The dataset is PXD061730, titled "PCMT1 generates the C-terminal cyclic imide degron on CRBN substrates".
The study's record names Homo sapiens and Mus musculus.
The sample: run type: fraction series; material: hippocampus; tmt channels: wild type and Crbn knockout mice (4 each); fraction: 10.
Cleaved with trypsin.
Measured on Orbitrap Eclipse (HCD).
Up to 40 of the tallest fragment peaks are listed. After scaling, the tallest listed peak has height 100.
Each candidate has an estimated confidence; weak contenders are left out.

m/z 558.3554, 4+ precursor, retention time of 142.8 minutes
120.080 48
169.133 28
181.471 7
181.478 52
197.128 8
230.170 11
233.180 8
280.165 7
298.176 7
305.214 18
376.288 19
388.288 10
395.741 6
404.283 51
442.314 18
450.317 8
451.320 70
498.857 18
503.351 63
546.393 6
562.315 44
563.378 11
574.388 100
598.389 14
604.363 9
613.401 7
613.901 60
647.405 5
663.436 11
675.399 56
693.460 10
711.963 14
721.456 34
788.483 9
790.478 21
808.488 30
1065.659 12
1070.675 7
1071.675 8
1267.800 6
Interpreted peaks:
ion	m/z
y1+ +K[TMTpro]	451.32
y2++ +K[TMTpro]	442.31
y3++ +L	498.86
y4++ +E	563.38
y5++ +T	613.90
y6++ +V	663.44
y7++ +P	711.96
b1+ +[TMTpro]-V	404.28
b2+ +V	503.35
b3+ +A	574.39
b4+ +F	721.46
b5+ +S	808.49
b5-H2O+	790.48
a1+	376.29
a3+	546.39
a4+	693.46
internal-PV-CO	169.13
internal-PV	197.13
internal-PVT-H2O	280.17
internal-PVT	298.18
Imm-F	120.08
cleaved tag	305.21
Possible identities: {"[TMTpro]-VVAFSPVTELK[TMTpro]K[TMTpro]": "near certain"}
PTMs: a TMTpro tag on the N-terminus, a TMTpro tag on K11 and a TMTpro tag on K12
Elemental formula: C86[13C]21H179N17[15N]6O26
Precursor error: +0.3 ppm
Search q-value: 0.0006
Organism: Mus musculus
Observed mass: 2229.392 Da
Order not fixed by the main ion series: none